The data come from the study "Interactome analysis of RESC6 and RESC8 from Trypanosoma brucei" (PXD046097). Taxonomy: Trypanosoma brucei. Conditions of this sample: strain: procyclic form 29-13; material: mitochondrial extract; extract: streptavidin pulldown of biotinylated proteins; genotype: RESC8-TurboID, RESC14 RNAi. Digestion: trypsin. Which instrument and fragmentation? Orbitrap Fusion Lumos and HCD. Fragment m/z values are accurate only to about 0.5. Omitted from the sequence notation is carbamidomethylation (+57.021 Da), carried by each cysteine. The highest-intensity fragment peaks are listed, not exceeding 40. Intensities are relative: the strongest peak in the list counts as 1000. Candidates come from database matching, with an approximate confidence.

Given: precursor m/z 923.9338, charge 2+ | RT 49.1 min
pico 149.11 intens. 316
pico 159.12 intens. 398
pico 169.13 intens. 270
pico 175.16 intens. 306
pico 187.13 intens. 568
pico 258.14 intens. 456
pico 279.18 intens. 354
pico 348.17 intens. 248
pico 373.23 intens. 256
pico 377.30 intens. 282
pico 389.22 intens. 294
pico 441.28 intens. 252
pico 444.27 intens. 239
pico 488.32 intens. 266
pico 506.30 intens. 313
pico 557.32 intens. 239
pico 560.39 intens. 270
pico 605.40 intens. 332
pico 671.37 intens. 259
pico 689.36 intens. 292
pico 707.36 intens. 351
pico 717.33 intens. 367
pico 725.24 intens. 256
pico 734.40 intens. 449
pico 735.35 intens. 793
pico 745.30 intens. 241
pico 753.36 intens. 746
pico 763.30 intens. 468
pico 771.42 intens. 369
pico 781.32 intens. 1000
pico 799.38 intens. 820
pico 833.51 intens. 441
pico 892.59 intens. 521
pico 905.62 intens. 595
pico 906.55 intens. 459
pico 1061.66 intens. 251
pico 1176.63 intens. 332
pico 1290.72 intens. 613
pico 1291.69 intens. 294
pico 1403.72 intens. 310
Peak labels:
377.30 → y_3
506.30 → y_4
605.40 → y_5
734.40 → y_6
833.51 → y_7
1061.66 → y_9
1176.63 → y_10
1290.72 → y_11
1403.72 → y_12
187.13 → b_2
258.14 → b_3
373.23 → b_4
444.27 → b_5
557.32 → b_6
671.37 → b_7
488.32 → y_4-H2O
169.13 → b_2-H2O
159.12 → a_2
1291.69 → y_11 isotope
Assignment: GEADALNDEVVEVETEK (firm, 99%)
Modifications: none; Elemental formula: C76H123N19O34; Calculated mass: 1845.8480 Da; Mass error: +2.7 ppm; Bonds covered: 12 of 16; Order not fixed by the main ion series: G1-E2, E9-V10, T15-K17